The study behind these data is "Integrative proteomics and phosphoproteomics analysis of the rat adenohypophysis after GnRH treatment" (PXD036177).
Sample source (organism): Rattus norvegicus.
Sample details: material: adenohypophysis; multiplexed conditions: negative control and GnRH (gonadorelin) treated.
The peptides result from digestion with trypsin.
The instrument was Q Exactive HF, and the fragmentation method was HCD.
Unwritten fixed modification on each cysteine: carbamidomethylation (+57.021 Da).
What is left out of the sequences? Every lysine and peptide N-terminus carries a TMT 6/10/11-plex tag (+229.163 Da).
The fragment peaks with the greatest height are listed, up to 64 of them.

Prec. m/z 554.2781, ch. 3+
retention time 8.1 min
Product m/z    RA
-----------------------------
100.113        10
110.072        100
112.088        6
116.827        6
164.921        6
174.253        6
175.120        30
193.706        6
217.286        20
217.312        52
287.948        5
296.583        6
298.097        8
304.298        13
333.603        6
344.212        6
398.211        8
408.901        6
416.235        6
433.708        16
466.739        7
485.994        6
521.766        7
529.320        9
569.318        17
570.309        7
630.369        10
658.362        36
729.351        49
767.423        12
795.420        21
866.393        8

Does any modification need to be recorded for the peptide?
No, none to report.

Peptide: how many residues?
12 amino acid residues.

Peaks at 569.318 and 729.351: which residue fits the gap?
Peak-to-peak difference 160.033; matches cysteine (C) with carbamidomethylation, residue mass 160.031.

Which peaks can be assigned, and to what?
{"imm. H": 110.07, "imm. R-NH3": 112.09, "y1": 175.12, "int. HC": 298.10, "b5++": 398.21, "b2": 416.24, "y7++": 433.71, "b6++": 466.74, "b3": 529.32, "y5": 569.32, "a4": 630.37, "b4": 658.36, "y6": 729.35, "a5": 767.42, "b5": 795.42, "y7": 866.39}

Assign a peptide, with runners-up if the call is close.
GEIEHHCSGLHR
Certainty: 99%

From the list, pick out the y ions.
y1, y5, y6 and y7.

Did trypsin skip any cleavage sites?
Missed sites: 0.

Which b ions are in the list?
b2, b3, b4, b5 and b6.

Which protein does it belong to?
Golgi apparatus protein 1 (Glg1, Q62638), residues 438 to 449.